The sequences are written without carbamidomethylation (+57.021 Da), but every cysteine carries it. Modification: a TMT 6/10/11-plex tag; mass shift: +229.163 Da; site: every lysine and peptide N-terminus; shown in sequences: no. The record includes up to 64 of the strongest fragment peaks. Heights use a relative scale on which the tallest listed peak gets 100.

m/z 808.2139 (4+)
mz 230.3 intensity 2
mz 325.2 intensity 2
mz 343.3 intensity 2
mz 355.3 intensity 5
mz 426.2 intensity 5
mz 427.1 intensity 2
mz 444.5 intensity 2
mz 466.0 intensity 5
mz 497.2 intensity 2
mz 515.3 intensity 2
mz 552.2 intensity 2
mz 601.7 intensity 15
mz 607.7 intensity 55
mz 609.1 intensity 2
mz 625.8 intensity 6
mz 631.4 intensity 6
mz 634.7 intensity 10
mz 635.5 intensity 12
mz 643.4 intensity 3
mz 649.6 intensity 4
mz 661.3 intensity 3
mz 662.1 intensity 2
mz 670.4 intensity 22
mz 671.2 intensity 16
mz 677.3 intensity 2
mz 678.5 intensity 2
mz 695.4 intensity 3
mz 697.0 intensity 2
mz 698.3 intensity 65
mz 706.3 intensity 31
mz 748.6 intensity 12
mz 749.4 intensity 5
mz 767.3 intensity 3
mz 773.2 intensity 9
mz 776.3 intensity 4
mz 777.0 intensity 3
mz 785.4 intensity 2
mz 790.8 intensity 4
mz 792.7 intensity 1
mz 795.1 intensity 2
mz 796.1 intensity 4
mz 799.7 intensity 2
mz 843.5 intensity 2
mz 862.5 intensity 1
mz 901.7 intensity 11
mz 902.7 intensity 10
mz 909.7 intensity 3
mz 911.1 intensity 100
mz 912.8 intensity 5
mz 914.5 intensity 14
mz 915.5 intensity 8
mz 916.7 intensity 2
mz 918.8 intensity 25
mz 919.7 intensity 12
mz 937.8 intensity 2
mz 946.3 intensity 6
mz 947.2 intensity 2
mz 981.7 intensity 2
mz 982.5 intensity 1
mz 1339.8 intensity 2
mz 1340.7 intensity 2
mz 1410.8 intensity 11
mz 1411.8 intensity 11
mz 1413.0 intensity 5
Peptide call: LLAEEEPQEAAPVQTPPKPVAAEK
Conf.: 90%
Mods: only the fixed ones
Molecular formula: C137[13C]12H244N31[15N]3O44
Precursor error: +1.6 ppm
Bond coverage: 9 of 23
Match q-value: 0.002
Source protein: Hyaluronan/mRNA-binding protein domain-containing protein (PAPYR_10430, A0ABQ8U5Z8)
Measured neutral mass: 3228.826 Da
Stretches of unproven order: L2-E5, P7-E9, P12-Q14, P17-K24
Peaks accounted for:
mz 230.3 intensity 2 unknown
mz 325.2 intensity 2 unknown
mz 343.3 intensity 2 b1
mz 355.3 intensity 5 unknown
mz 426.2 intensity 5 unknown
mz 427.1 intensity 2 unknown
mz 444.5 intensity 2 unknown
mz 466.0 intensity 5 unknown
mz 497.2 intensity 2 unknown
mz 515.3 intensity 2 unknown
mz 552.2 intensity 2 unknown
mz 601.7 intensity 15 y13-H2O^3+ or y13-NH3^3+
mz 607.7 intensity 55 y13^3+
mz 609.1 intensity 2 unknown
mz 625.8 intensity 6 unknown
mz 631.4 intensity 6 unknown
mz 634.7 intensity 10 b9^2+
mz 635.5 intensity 12 unknown
mz 643.4 intensity 3 unknown
mz 649.6 intensity 4 y8^2+
mz 661.3 intensity 3 unknown
mz 662.1 intensity 2 unknown
mz 670.4 intensity 22 b10^2+
mz 671.2 intensity 16 unknown
mz 677.3 intensity 2 unknown
mz 678.5 intensity 2 unknown
mz 695.4 intensity 3 unknown
mz 697.0 intensity 2 unknown
mz 698.3 intensity 65 unknown
mz 706.3 intensity 31 b11^2+
mz 748.6 intensity 12 y10^2+
mz 749.4 intensity 5 unknown
mz 767.3 intensity 3 unknown
mz 773.2 intensity 9 y18^3+
mz 776.3 intensity 4 unknown
mz 777.0 intensity 3 unknown
mz 785.4 intensity 2 b5
mz 790.8 intensity 4 unknown
mz 792.7 intensity 1 unknown
mz 795.1 intensity 2 b13-H2O^2+
mz 796.1 intensity 4 unknown
mz 799.7 intensity 2 unknown
mz 843.5 intensity 2 unknown
mz 862.5 intensity 1 unknown
mz 901.7 intensity 11 y13-H2O^2+
mz 902.7 intensity 10 unknown
mz 909.7 intensity 3 b15-H2O^2+
mz 911.1 intensity 100 unknown
mz 912.8 intensity 5 unknown
mz 914.5 intensity 14 b6
mz 915.5 intensity 8 b6 13C
mz 916.7 intensity 2 unknown
mz 918.8 intensity 25 b15^2+
mz 919.7 intensity 12 unknown
mz 937.8 intensity 2 unknown
mz 946.3 intensity 6 y14^2+
mz 947.2 intensity 2 unknown
mz 981.7 intensity 2 y15^2+
mz 982.5 intensity 1 unknown
mz 1339.8 intensity 2 unknown
mz 1340.7 intensity 2 unknown
mz 1410.8 intensity 11 b11
mz 1411.8 intensity 11 b11 13C
mz 1413.0 intensity 5 unknown

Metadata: Taxon: Paratrimastix pyriformis. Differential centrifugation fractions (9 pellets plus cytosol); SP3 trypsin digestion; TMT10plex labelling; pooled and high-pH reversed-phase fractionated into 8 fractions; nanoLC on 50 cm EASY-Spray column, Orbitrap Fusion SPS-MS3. Sample conditions: material: cells; tmt channels: differential centrifugation subcellular fractions (LOPIT). Peptides were generated by digestion with trypsin. Instrument and fragmentation method: Orbitrap Fusion, CID. Expect fragment mass errors of up to 0.5 m/z.